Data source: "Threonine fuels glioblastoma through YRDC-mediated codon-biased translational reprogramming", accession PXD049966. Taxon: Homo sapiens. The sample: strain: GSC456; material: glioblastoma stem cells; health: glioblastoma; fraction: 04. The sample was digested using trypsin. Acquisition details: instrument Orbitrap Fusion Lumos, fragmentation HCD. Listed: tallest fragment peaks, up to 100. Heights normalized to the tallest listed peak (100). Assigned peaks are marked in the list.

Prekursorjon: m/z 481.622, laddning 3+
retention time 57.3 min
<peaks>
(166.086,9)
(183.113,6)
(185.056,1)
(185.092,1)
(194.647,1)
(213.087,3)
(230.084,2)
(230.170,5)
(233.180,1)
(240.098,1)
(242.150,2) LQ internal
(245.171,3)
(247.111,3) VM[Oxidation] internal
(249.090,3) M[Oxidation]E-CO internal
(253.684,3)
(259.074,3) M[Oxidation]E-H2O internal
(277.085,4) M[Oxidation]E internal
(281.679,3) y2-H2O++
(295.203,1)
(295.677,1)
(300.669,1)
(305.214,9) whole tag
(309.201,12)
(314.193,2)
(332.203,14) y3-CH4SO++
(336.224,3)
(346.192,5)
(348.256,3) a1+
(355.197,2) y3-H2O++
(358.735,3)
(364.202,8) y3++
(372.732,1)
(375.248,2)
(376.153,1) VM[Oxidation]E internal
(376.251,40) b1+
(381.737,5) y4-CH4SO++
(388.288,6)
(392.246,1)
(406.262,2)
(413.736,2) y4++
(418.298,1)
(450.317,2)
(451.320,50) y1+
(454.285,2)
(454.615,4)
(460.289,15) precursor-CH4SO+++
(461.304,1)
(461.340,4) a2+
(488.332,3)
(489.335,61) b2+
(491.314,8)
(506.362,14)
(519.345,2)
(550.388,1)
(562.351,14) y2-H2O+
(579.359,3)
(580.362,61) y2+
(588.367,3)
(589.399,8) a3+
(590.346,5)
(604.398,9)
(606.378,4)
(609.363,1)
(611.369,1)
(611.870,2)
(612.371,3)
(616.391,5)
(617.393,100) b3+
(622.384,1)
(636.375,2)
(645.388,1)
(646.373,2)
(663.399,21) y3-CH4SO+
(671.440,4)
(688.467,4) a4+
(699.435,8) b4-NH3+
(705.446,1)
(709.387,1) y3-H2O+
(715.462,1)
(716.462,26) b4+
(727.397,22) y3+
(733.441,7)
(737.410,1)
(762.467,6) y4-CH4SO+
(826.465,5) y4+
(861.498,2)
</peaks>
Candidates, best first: {"[TMTpro]-ALQVM[Oxidation]EK[TMTpro]": "99%"}
Mods: a TMTpro tag on the N-terminus, oxidation on M5 and a TMTpro tag on K7 | Calculated monoisotopic mass: 1441.8460 Da | Matched intensity: 74% | Backbone bonds with an ion: 6 of 6 | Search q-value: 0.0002 | From protein: Small ribosomal subunit protein mS27 (MRPS27, Q92552) | Residues: 259-265 | Species: Homo sapiens | Observed mass: 1441.844 Da | Order taken from the database: none